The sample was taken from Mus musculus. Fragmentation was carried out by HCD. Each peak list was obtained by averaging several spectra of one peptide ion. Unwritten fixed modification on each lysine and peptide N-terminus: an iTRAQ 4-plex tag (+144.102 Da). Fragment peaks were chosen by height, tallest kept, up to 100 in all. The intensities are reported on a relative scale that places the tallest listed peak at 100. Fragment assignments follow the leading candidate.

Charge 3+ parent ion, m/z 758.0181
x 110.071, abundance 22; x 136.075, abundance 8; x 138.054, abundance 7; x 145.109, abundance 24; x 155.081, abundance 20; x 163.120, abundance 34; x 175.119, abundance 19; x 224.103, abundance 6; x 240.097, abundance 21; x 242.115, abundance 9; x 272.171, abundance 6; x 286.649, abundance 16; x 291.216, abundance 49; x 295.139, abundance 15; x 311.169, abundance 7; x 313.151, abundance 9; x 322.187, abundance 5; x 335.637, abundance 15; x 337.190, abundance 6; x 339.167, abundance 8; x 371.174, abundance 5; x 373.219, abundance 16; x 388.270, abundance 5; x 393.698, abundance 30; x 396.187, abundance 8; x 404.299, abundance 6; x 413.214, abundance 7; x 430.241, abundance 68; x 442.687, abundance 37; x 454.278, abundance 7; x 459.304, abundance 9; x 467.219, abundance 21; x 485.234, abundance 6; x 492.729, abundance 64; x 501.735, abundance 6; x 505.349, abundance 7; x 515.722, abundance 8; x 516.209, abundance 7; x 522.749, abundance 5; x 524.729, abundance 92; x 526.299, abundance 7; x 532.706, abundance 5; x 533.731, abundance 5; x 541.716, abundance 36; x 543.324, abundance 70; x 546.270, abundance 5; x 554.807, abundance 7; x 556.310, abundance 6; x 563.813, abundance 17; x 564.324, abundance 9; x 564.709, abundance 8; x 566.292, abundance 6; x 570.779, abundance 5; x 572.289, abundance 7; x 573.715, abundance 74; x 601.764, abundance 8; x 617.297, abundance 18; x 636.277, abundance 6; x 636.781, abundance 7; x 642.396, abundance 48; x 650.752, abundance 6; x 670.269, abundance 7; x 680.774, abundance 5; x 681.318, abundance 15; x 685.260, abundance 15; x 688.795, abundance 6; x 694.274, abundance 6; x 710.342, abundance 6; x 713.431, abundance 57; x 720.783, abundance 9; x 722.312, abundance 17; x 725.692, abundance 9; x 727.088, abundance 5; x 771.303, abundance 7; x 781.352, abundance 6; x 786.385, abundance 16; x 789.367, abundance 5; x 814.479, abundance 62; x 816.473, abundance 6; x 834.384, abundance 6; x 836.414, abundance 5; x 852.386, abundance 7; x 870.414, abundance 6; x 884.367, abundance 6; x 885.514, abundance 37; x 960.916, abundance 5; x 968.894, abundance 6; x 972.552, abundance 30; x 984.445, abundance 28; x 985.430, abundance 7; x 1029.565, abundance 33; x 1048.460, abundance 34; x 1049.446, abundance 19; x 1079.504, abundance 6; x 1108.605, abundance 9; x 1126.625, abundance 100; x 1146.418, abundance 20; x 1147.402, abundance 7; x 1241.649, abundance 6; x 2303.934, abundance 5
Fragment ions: 175.119 -> y1; 373.219 -> y3; 430.241 -> y4; 543.324 -> y5; 272.171 -> y5++; 642.396 -> y6; 713.431 -> y7; 814.479 -> y8; 885.514 -> y9; 972.552 -> y10; 1029.565 -> y11; 1126.625 -> y12; 563.813 -> y12++; 1241.649 -> y13; 670.269 -> b4; 335.637 -> b4++; 884.367 -> b6; 442.687 -> b6++; 516.209 -> b7++; 1146.418 -> b8; 573.715 -> b8++; 650.752 -> b10++; 694.274 -> b11++; 413.214 -> y4-NH3; 526.299 -> y5-NH3; 1108.605 -> y12-H2O; 554.807 -> y12-H2O++; 572.289 -> b4-H3PO4; 286.649 -> b4-H3PO4++; 786.385 -> b6-H3PO4; 393.698 -> b6-H3PO4++; 467.219 -> b7-H3PO4++; 1048.460 -> b8-H3PO4; 524.729 -> b8-H3PO4++; 564.709 -> b8-H2O++; 601.764 -> b10-H3PO4++; 685.260 -> b11-H2O++; 720.783 -> b12-H2O++; 771.303 -> b13-H2O++; 155.081 -> int PG; 224.103 -> int PGS-H2O; 242.115 -> int PGS; 313.151 -> int PGSA; 485.234 -> int PGSATA; 145.109 -> whole tag; 564.324 -> y12++ isotope; 1049.446 -> b8-H3PO4 isotope
Best match: S(ph)RSDVDM(ox)DPGSATAVLGPTR, leaning; SRS(ph)DVDM(ox)DPGSATAVLGPTR, doubtful